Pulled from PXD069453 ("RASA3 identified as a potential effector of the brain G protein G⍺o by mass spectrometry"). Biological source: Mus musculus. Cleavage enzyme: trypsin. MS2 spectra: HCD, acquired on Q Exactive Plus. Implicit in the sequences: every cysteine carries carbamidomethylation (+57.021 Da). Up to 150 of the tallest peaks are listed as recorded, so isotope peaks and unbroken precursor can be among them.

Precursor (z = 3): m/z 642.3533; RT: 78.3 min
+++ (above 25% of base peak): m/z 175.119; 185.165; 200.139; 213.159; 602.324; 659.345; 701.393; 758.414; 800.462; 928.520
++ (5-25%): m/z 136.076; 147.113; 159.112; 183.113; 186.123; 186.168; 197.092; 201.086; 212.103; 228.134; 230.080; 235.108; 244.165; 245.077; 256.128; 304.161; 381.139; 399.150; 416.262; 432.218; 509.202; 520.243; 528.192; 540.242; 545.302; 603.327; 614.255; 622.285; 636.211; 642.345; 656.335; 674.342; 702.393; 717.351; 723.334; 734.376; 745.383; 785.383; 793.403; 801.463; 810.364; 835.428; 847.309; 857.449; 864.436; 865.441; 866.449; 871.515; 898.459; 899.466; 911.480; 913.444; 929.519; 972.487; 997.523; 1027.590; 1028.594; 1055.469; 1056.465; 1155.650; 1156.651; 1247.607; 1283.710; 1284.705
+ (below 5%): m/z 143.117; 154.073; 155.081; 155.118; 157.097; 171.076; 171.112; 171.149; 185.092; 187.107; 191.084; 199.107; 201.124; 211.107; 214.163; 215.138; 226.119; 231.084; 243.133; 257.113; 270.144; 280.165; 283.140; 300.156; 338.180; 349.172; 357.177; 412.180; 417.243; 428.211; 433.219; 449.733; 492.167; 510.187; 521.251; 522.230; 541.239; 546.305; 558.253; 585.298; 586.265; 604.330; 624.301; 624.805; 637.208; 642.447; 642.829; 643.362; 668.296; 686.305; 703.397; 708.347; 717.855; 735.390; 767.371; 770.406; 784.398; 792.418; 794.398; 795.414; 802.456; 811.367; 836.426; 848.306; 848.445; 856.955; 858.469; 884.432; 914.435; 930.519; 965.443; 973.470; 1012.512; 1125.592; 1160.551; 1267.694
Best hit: VLEDGKQQVQVVGLQER
Conf.: 0.99
Modified residues: none
Elemental formula: C82H141N25O28
Calculated mass: 1924.0378 Da
Precursor error: +0.1 ppm
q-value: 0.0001
From protein: Kinesin-like protein KIF2A (Kif2a, P28740)
Position in protein: 385-401
Organism: Mus musculus
Order taken from the database: V1-L2, D4-K6
Fragment ions:
ion	m/z
internal GL-CO	143.12
internal VG	157.10
internal GL	171.11
y(1)	175.12
a(2)	185.17
internal GK	186.12
a(2) 13C	186.17
internal QV-CO	200.14
b(2)	213.16
b(2) 13C	214.16
internal LE-CO	215.14
internal QV	228.13
internal LE	243.13
internal ED	245.08
y(2)	304.16
internal GLQE	428.21
y(3)	432.22
y(3) 13C	433.22
b(8)++	449.73
y(4)	545.30
y(4) 13C	546.31
y(5)-NH3	585.30
y(5)	602.32
y(5) 13C	603.33
y(5) 13C2	604.33
y(6)	701.39
y(6) 13C	702.39
y(6) 13C2	703.40
b(7)	770.41
y(14)++	792.42
y(7)	800.46
y(7) 13C	801.46
y(15)-NH3++	848.45
y(15)++	856.96
y(15)++ 13C	857.45
b(8)	898.46
b(8) 13C	899.47
y(8)-NH3	911.48
y(8)	928.52
y(8) 13C	929.52
y(8) 13C2	930.52
b(9)	997.52
y(9)	1027.59
y(9) 13C	1028.59
b(10)	1125.59
y(10)	1155.65
y(10) 13C	1156.65
y(11)	1283.71
y(11) 13C	1284.71